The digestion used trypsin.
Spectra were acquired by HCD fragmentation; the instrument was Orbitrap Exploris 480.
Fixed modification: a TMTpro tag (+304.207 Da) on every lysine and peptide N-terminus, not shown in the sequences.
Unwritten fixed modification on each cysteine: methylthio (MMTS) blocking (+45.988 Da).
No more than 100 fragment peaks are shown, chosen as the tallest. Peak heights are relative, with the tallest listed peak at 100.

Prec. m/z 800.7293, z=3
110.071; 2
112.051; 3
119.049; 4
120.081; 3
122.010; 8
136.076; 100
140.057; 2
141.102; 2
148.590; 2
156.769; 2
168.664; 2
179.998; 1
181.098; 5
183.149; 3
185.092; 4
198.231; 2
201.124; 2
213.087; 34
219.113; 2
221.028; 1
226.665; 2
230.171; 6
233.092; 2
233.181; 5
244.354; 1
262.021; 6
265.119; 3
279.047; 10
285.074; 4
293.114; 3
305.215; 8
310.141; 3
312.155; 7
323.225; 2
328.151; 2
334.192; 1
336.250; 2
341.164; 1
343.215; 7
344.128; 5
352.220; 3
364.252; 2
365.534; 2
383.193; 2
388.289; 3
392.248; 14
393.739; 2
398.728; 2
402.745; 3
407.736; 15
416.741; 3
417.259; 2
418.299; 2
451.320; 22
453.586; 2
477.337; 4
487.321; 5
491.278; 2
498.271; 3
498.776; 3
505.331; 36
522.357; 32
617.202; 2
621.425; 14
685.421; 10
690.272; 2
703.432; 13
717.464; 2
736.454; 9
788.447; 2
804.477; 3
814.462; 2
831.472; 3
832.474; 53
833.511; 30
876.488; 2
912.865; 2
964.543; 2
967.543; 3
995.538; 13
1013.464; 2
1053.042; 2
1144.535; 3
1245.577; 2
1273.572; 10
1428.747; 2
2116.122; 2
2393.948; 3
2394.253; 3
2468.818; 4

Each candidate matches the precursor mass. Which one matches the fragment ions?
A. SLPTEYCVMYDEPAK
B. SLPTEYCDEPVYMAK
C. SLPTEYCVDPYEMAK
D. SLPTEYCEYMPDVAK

Candidate D, SLPTEYCEYMPDVAK.

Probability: 0.99
Peak labels:
451.32	y1
522.36	y2
621.43	y3
736.45	y4
833.51	y5
417.26	y5(2+)
964.54	y6
392.25	b1
505.33	b2
703.43	b4
832.47	b5
995.54	b6
1144.54	b7
1273.57	b8
487.32	b2-H2O
685.42	b4-H2O
814.46	b5-H2O
364.25	a1
477.34	a2
804.48	a5
967.54	a6
1245.58	a8
185.09	int PD-CO
213.09	int PD
265.12	int EY-CO
279.05	int CE
293.11	int EY
310.14	int PTE-H2O
312.16	int PDV
328.15	int PTE
344.13	int MPD
383.19	int PDVA
136.08	Imm-Y
305.22	cleaved tag